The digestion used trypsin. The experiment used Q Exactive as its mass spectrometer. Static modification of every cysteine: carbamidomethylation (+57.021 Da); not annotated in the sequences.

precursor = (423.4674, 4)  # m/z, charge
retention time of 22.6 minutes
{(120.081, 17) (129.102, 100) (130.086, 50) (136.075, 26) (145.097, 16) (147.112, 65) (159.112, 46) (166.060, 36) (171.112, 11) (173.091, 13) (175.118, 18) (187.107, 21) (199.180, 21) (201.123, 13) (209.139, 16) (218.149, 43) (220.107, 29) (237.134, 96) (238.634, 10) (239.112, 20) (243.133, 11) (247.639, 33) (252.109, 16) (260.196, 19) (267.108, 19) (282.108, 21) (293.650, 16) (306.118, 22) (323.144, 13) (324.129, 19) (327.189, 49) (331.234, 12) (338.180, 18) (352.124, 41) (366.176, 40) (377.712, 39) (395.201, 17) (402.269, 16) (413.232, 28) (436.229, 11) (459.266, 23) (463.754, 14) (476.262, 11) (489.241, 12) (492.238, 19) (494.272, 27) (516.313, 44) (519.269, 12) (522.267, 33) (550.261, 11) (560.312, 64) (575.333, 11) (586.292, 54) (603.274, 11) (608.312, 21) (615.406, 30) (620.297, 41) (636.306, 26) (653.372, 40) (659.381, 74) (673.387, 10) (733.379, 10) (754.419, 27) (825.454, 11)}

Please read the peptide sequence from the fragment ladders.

The precursor m/z of 423.4674 at charge 4+ translates to a neutral mass of 1689.840 Da.

We read the y series from the C-terminus, starting from water plus a proton (19.018):
y1 147.112: +128.094 = K
y2 218.149: +71.037 = A
y3 331.234: +113.085 = L/I
y4 402.269: +71.035 = A
y5 516.313: +114.044 = N
y6 653.372: +137.059 = H
y7 754.419: +101.047 = T
y8 825.454: +71.035 = A
The last y ion falls 865.39 short of MH+, which corresponds to unidentified residues

The b-ion series, read from the N-terminus, with a start of 1.007 (one proton):
b2 237.134: +236.127 = a gap consistent with H + V
b3 366.176: +129.042 = E
b ion 522.267: +156.091 = a gap consistent with R, or G + V
b ion 636.306: +114.039 = N

Across the two ladders, b 636.306 to the complement of y 825.454: 230.10 = a gap consistent with E + T, or M + V

The steps fix [236.127 Da]E[156.091 Da]N[230.10 Da]ATHNALAK, where a mass stands for residues that they leave open. L = Leu or Ile.

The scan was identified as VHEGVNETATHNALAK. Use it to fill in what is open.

The gap of 236.127 is VH, calculated 236.127.
The gap of 156.091 is GV, calculated 156.090.
The gap of 230.10 is ET, calculated 230.090.
Whole peptide: calculated 1689.843 Da, measured 1689.840.

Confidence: high
Marked peaks: y1 = 147.11 | y2 = 218.15 | y3 = 331.23 | y4 = 402.27 | y5 = 516.31 | y6 = 653.37 | y6++ = 327.19 | y7 = 754.42 | y7++ = 377.71 | y8 = 825.45 | y8++ = 413.23 | y9++ = 463.75 | b2 = 237.13 | b3 = 366.18 | b5 = 522.27 | b6 = 636.31 | y1-H2O = 129.10 | y1-NH3 = 130.09 | y2-NH3 = 201.12 | y10-H2O++ = 519.27 | a2 = 209.14 | a3 = 338.18 | a5 = 494.27 | a6 = 608.31 | int HEG-H2O = 306.12 | int HNA = 323.14 | int HEG = 324.13 | int HNAL = 436.23